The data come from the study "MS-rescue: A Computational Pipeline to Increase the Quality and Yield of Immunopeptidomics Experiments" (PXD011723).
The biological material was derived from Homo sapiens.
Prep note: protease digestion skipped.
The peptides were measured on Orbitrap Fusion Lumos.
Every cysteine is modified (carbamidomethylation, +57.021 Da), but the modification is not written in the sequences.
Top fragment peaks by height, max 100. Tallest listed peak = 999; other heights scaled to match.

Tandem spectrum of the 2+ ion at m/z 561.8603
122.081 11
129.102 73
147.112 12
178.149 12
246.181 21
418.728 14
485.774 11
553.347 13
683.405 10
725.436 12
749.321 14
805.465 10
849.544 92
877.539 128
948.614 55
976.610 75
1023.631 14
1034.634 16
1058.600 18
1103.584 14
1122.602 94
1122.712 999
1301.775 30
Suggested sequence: RIKPPWVVK - 0.90
Modifications: none
Chemical formula: C55H91N15O10
Calculated monoisotopic mass: 1121.7073 Da
Intensity explained: 85%
From protein: Polycomb group protein ASXL1 (ASXL1, Q8IXJ9)
Residues: 578-586
Stretches of unproven order: R1-K3, P4-V7
Fragment matches: 129.10: y1-H2O; 147.11: y1; 246.18: y2; 553.35: prec-NH3^2; 725.44: y6; 849.54: a7; 877.54: b7; 948.61: a8; 976.61: b8; 1122.71: prec